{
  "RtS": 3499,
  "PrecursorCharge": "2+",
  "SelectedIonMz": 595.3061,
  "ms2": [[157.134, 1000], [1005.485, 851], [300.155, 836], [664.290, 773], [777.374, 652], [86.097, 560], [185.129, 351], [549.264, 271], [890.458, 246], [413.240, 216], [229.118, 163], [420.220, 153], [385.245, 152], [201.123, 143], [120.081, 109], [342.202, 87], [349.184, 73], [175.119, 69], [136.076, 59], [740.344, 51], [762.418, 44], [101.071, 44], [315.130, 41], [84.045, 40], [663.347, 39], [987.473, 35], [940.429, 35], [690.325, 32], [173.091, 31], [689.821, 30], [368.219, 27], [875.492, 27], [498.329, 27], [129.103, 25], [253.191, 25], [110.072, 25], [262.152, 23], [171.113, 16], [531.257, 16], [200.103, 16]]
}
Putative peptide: AIDLIDEASSR
How sure: 99%
Modified residues: none | Monoisotopic mass: 1188.5986 Da | Error: -0.8 ppm | Bonds covered: 9 of 10 | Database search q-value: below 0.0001 | Protein: Chaperone protein ClpB (clpB, A0ABX6ENM8) | Residues: 392-402 | Neutral mass: 1188.598 Da | Stretches of unproven order: A1-I2
Peak annotations: immonium E-H2O = 84.045 | immonium L/I = 86.097 | a2 = 157.134 | y1 = 175.119 | b2 = 185.129 | internal-ID-CO = 201.123 | internal-ID = 229.118 | y2 = 262.152 | b3 = 300.155 | internal-IDL = 342.202 | y3 = 349.184 | a4 = 385.245 | b4 = 413.240 | y4 = 420.220 | y5-H2O = 531.257 | y5 = 549.264 | y6 = 664.290 | y7 = 777.374 | y8 = 890.458 | y9-H2O = 987.473 | y9 = 1005.485

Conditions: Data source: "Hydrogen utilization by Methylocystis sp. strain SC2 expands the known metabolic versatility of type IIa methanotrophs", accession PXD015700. The biological material was derived from Methylocystis hydrogenophila. Sample conditions: strain: SC2; material: cells. Proteolytic enzyme: trypsin. The mass spectrometer was Q Exactive.